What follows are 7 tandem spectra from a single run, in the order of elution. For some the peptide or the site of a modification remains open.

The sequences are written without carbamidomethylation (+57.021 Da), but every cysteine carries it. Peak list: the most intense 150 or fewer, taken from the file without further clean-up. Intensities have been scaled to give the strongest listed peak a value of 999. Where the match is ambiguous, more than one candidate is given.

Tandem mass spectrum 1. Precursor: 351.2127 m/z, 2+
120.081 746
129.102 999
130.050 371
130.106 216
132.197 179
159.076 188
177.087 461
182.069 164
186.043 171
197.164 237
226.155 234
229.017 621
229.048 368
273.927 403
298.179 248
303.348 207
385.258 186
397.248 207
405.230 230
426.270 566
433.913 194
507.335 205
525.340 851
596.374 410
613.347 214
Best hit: KPSLVAS
ID confidence: moderate, 75%
Other possibilities: none found
Peak assignments:
mz,ion
159.076,y2-18
177.087,y2
226.155,b2
426.270,b4
525.340,b5
596.374,b6

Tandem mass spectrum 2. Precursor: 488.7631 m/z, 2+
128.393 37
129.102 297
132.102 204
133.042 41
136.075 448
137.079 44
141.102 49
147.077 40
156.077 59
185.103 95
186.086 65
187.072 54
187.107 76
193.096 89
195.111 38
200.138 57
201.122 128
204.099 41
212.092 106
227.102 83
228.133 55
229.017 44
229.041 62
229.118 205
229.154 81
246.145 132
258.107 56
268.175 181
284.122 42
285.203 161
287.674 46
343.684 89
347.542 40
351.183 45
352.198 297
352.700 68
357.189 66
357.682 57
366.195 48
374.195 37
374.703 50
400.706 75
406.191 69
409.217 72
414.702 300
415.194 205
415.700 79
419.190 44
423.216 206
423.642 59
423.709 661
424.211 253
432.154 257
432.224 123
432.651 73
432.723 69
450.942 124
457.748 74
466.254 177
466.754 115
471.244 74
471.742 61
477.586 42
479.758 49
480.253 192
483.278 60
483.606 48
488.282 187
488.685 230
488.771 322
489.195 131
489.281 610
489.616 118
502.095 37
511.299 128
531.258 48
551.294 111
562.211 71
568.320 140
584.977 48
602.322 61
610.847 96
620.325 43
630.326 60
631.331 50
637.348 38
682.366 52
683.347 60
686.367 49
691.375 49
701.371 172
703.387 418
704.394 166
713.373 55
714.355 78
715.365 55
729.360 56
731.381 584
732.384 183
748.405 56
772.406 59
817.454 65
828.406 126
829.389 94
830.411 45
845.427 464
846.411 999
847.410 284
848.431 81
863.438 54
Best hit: KRPEGYNL
ID confidence: strong, 95%
Other possibilities: none found
Peak assignments:
mz,ion
132.102,y1
136.075,imm(Y)
137.079,imm(Y)+i
228.133,y2-18
229.118,y2-17
246.145,y2
268.175,b2-17
284.122,PEG internal
285.203,b2
357.189,b6-18^2
357.682,b6-17^2
366.195,b6^2
414.702,b7-17^2
423.216,b7^2
479.758,prec-18^2
480.253,prec-17^2
511.299,b4
551.294,b5-17
568.320,b5
703.387,a6
704.394,a6+i
713.373,b6-18
714.355,b6-17
715.365,b6-17+i
731.381,b6
732.384,b6+i
828.406,b7-17
830.411,y7-18
845.427,b7
848.431,y7

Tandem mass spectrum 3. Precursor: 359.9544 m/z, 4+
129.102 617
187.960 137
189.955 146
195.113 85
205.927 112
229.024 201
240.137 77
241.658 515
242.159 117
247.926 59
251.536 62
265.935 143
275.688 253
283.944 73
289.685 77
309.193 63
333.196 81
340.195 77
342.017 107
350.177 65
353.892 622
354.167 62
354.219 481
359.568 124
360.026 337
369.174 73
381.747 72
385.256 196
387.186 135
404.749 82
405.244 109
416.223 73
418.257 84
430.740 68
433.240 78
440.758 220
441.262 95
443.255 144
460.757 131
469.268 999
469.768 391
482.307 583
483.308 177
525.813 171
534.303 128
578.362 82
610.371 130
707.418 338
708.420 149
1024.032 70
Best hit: KEELGAVRLRHE
ID confidence: strong, 90%
Other possibilities: none found
Peak assignments:
mz,ion
240.137,b2-18
369.174,b3-18
387.186,b3
405.244,y6^2
433.240,b8-18^2
440.758,y7^2
441.262,y7^2+i
460.757,y8-17^2
469.268,y8^2
469.768,y8^2+i
525.813,y9^2

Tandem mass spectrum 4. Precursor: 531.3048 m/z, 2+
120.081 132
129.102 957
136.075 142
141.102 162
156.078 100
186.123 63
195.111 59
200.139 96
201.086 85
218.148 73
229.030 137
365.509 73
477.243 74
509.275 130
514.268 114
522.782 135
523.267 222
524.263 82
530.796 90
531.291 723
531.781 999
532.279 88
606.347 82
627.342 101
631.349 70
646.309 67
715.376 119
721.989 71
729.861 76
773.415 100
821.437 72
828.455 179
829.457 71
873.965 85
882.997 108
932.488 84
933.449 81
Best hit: unidentified

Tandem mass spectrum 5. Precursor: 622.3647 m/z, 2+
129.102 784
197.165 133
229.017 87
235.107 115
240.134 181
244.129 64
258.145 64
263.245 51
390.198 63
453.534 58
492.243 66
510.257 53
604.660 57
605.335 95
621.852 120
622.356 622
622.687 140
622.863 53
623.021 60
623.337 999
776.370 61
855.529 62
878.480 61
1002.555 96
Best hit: KILIEGTVKNE
ID confidence: strong, 90%
Other possibilities: none found
Peak assignments:
mz,ion
390.198,y3
776.370,y7
1002.555,y9

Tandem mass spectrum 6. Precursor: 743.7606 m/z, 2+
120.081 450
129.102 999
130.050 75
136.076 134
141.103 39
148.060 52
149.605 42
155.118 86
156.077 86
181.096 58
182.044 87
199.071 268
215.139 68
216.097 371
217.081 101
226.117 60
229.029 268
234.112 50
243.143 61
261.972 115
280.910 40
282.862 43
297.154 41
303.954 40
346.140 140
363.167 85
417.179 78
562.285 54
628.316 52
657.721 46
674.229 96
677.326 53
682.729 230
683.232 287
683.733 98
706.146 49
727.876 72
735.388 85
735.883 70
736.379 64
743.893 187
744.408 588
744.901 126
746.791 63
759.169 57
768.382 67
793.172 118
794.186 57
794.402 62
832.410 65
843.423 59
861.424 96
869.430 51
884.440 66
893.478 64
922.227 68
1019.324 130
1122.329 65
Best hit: not identified

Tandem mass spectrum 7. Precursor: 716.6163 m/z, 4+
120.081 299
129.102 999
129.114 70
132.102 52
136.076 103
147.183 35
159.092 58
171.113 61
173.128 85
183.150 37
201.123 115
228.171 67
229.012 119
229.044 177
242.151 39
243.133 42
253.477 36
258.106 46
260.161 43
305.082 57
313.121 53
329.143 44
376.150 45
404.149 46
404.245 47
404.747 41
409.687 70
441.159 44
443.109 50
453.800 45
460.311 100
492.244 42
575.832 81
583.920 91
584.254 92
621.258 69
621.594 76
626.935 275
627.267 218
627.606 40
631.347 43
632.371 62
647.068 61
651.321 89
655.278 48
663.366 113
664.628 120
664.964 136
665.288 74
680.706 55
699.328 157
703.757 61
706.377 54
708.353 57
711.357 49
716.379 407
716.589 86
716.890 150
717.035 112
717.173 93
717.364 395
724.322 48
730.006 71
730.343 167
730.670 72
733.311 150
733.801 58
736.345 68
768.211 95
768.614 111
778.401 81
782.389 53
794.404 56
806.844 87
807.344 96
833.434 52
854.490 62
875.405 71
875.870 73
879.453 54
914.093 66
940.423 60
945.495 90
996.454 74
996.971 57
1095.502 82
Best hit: KFTDCGHFQNTEFHELITVVKSLL
ID confidence: strong, 90%
Other possibilities: none found
Peak assignments:
mz,ion
120.081,imm(F)
132.102,y1
460.311,y4
492.244,b4
583.920,b14^3
584.254,b14^3+i
626.935,b15^3
627.267,b15^3+i
627.606,b15^3+2i
664.628,b16^3
664.964,b16^3+i
733.311,b12^2
806.844,b13^2
807.344,b13^2+i
996.454,b16^2

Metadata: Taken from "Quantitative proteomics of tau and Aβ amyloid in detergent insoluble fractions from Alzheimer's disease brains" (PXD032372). Sample species: Homo sapiens. Conditions of this sample: material: frontal cortex; clinical group: Alzheimer's disease. The protein sample was treated with Lys-N for digestion. Spectra were acquired by HCD fragmentation; the instrument was Orbitrap Eclipse.